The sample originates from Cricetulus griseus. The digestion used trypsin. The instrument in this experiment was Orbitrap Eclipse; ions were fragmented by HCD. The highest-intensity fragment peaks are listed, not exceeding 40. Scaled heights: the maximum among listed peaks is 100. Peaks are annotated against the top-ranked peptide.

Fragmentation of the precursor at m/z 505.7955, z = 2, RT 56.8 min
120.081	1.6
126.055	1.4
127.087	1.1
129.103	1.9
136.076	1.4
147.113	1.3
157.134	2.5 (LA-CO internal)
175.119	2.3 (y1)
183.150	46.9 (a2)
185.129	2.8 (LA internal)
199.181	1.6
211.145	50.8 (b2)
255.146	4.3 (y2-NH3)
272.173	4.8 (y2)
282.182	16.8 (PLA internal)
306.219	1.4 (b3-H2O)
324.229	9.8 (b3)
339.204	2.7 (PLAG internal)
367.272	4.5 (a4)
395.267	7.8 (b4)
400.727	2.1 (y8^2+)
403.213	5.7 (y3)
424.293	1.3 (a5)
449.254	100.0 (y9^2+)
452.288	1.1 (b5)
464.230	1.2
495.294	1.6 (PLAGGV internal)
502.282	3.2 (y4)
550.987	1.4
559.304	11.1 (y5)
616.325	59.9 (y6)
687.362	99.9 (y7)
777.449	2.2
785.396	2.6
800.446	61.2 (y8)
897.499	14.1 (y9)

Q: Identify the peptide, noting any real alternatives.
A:
#1 LPLAGGVMPR (confident)

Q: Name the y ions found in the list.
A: y1, y2, y3, y4, y5, y6, y7, y8 and y9.